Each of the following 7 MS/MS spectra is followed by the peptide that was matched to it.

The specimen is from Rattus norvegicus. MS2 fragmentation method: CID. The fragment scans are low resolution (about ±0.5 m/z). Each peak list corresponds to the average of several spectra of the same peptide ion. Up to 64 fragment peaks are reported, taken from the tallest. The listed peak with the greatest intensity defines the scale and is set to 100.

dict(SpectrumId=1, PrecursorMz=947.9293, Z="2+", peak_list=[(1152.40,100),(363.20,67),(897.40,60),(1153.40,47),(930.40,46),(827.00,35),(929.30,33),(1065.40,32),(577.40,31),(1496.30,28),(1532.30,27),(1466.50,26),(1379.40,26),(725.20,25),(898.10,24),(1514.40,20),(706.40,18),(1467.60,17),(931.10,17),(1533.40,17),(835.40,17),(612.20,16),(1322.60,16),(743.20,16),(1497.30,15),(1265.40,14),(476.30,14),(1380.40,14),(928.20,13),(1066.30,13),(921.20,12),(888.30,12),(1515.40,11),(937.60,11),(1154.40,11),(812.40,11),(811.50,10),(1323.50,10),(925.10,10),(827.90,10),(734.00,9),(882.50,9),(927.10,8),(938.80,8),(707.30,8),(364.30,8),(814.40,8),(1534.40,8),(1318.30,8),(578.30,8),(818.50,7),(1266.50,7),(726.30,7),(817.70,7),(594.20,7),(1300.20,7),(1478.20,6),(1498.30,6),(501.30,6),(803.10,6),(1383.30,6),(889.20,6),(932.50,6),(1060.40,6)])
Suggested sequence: ELGESGGLSDDEETISTR, probability 99%
Fragment ions:
363.20	y3
364.30	y3 isotope
476.30	y4
577.40	y5
578.30	y5 isotope
612.20	b7-H2O
706.40	y6
707.30	y6 isotope
725.20	b8-H2O
726.30	b8-H2O isotope
734.00	y14 2+
743.20	b8
812.40	b9-H2O
817.70	y16-H2O 2+
827.00	y16 2+
835.40	y7
932.50	y8-H2O
1060.40	b11
1065.40	y9
1066.30	y9 isotope
1152.40	y10
1153.40	y10 isotope
1265.40	y11
1266.50	y11 isotope
1318.30	b13
1322.60	y12
1323.50	y12 isotope
1379.40	y13
1380.40	y13 isotope
1466.50	y14
1467.60	y14 isotope

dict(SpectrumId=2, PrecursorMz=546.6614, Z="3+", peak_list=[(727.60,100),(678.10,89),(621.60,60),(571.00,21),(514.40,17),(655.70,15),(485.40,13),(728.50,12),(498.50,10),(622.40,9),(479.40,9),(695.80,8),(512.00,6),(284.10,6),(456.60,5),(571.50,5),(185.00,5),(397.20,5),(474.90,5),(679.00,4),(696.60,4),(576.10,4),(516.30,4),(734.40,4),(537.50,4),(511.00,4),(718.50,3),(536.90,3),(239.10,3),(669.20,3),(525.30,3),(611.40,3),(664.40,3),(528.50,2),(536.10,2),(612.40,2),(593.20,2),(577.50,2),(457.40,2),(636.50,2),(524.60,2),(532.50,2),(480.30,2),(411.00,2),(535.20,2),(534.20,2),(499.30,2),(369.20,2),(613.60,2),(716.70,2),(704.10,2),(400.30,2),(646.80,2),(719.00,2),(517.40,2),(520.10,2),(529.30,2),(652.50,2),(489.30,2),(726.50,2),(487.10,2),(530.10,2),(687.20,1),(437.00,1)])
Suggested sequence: ALVITIDTPVLGNRR, probability 90%
Fragment ions:
185.00	b2
284.10	b3
397.20	b4
479.40	y13-H2O 3+
485.40	y13 3+
498.50	b5
514.40	y9 2+
571.00	y10 2+
611.40	b6
621.60	y11 2+
678.10	y12 2+
727.60	y13 2+

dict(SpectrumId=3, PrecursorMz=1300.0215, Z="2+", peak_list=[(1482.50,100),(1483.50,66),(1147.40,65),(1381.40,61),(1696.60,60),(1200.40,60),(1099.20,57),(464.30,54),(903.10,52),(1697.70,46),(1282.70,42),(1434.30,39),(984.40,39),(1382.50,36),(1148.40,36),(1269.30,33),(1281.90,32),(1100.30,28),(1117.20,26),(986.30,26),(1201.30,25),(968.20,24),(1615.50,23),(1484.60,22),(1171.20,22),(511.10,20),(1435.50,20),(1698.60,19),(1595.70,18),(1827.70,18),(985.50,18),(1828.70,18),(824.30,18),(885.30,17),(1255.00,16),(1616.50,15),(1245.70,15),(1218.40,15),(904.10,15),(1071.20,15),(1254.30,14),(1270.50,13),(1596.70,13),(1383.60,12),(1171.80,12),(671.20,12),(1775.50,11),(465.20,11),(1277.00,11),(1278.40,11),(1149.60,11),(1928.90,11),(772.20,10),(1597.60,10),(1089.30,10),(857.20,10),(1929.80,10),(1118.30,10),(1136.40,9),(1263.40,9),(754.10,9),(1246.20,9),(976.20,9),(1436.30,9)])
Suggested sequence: C(+57.02)DHNC(+57.02)TDTITSFYC(+57.02)SC(+57.02)LPGYK, probability 90%
Fragment ions:
464.30	y4
465.20	y4 isotope
824.30	y7
903.10	b7
904.10	b7 isotope
976.20	a8
984.40	y8
985.50	y8 isotope
986.30	b8-H2O
1089.30	a9
1099.20	b9-H2O
1117.20	b9
1118.30	b9 isotope
1147.40	y9
1148.40	y9 isotope
1200.40	b10-H2O
1218.40	b10
1381.40	y11
1382.50	y11 isotope
1482.50	y12
1483.50	y12 isotope
1595.70	y13
1596.70	y13 isotope
1615.50	b13
1616.50	b13 isotope
1696.60	y14
1697.70	y14 isotope
1775.50	b14

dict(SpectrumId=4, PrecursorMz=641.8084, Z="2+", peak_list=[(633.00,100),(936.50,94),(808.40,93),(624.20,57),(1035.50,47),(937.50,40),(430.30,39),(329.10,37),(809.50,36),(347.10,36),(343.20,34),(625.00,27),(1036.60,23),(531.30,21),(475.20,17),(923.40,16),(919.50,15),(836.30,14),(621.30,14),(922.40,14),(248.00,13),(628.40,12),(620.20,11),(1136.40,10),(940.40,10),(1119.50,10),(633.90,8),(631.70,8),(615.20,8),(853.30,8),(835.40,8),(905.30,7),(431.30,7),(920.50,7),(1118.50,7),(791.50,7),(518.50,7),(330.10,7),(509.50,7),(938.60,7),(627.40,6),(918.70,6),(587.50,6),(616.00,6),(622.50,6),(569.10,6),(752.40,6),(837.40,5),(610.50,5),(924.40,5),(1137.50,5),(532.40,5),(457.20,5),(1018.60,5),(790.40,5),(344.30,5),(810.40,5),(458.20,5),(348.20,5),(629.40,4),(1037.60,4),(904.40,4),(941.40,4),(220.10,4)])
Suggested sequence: C(+57.02)SVQYNTSPVK, probability 99%
Fragment ions:
220.10	a2
248.00	b2
329.10	b3-H2O
343.20	y3
347.10	b3
430.30	y4
431.30	y4 isotope
457.20	b4-H2O
475.20	b4
531.30	y5
532.40	y5 isotope
620.20	b5-H2O
621.30	b5-NH3
627.40	y6-H2O
628.40	y6-NH3
629.40	y6-NH3 isotope
633.00	prec-H2O 2+
752.40	b6
790.40	y7-H2O
808.40	y7
809.50	y7 isotope
835.40	b7-H2O
836.30	b7-NH3
837.40	b7-NH3 isotope
853.30	b7
919.50	y8-NH3
920.50	y8-NH3 isotope
922.40	b8-H2O
923.40	b8-NH3
924.40	b8-NH3 isotope
936.50	y8
937.50	y8 isotope
940.40	b8
941.40	b8 isotope
1018.60	y9-NH3
1035.50	y9
1036.60	y9 isotope
1118.50	b10-H2O
1119.50	b10-NH3
1136.40	b10
1137.50	b10 isotope

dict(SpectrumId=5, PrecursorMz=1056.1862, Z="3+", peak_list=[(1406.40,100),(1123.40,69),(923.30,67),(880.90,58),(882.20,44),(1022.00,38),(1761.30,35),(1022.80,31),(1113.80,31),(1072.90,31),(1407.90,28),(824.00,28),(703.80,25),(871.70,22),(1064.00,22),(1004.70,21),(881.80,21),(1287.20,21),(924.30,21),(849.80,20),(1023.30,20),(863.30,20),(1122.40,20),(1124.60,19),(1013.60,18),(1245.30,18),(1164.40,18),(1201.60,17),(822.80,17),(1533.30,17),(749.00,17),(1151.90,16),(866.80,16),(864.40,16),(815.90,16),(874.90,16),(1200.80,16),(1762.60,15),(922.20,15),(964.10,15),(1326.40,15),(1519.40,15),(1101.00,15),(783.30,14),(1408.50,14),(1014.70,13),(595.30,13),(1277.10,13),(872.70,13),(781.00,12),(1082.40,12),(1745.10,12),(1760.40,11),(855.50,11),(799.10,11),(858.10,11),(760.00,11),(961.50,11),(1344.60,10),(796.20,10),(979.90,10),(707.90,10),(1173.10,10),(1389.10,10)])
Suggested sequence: AENSNYSVTGHYPLNLPSVTVTNLDTFGR, probability 99%
Fragment ions:
595.30	y5
703.80	y13 2+
880.90	b16 2+
923.30	y8
924.30	y8 isotope
1013.60	b19-H2O 2+
1023.30	b10
1072.90	b20 2+ or y19 2+
1101.00	y20 2+
1113.80	b21-H2O 2+ or b21-NH3 2+
1122.40	b21 2+
1123.40	y10
1124.60	y10 isotope
1151.90	y21 2+
1173.10	b22 2+
1326.40	y24 2+
1406.40	y13

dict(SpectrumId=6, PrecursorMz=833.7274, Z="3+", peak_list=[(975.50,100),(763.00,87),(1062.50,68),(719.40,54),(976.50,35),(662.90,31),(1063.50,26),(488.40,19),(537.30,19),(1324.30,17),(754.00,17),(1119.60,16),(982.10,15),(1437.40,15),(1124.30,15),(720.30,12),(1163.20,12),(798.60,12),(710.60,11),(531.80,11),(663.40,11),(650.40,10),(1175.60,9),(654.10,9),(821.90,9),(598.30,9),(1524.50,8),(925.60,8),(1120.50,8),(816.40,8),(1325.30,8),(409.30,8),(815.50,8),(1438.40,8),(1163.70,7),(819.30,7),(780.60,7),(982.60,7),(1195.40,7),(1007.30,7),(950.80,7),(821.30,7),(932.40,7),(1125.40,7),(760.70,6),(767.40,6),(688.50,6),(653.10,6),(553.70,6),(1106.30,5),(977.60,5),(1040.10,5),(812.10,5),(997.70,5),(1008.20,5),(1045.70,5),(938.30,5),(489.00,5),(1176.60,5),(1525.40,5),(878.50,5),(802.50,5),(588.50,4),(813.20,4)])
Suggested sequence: C(+57.02)MTLSGC(+57.02)QSVAEISPDLIQFSR, probability 99%
Fragment ions:
409.30	y3
488.40	y8 2+
531.80	y9 2+
537.30	y4
588.50	y10 2+
598.30	b11 2+
650.40	y5
653.10	y11 2+
662.90	b12 2+
688.50	y12 2+
710.60	b13-H2O 2+
719.40	b13 2+
754.00	b14-H2O 2+
763.00	b14 2+
802.50	b15-H2O 2+
878.50	y7
925.60	y16 2+ or b17 2+
938.30	b8
975.50	y8
976.50	y8 isotope
982.10	b18 2+
997.70	y18 2+
1007.30	b9-H2O
1008.20	b9-H2O isotope
1062.50	y9
1063.50	y9 isotope
1106.30	b10-H2O
1119.60	b20 2+
1124.30	b10
1125.40	b10 isotope
1163.20	b21 2+
1175.60	y10
1176.60	y10 isotope
1195.40	b11
1324.30	b12
1325.30	b12 isotope
1437.40	b13
1438.40	b13 isotope
1524.50	b14
1525.40	b14 isotope

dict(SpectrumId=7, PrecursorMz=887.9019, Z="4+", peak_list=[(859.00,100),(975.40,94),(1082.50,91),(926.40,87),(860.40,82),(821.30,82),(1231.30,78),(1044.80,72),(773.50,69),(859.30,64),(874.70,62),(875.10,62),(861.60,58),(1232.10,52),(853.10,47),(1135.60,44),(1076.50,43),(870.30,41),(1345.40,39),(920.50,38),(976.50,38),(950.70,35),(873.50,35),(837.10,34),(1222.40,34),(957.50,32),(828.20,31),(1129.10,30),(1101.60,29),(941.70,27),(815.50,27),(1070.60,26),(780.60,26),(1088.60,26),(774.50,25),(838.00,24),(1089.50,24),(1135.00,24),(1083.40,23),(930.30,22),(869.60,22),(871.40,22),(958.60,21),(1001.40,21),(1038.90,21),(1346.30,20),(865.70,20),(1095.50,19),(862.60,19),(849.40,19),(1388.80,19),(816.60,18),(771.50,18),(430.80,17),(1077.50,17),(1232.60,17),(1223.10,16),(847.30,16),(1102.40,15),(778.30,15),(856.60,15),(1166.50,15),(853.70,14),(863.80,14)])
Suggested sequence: EHQFDSKNEDLSELLNGMDEELDSPEELGTK, probability 90%
Fragment ions:
430.80	y8 2+
773.50	y7
774.50	y7 isotope
778.30	b20 3+
780.60	b13 2+
821.30	b21 3+
837.10	b14 2+
859.00	b22 3+
860.40	y8
861.60	y8 isotope
926.40	b24 3+
950.70	b16 2+
975.40	y9
976.50	y9 isotope
1044.80	b18 2+ or b27 3+
1070.60	y10-H2O
1082.50	b28 3+
1088.60	y10
1166.50	b20 2+
1231.30	b21 2+
1345.40	b23 2+
1388.80	b24 2+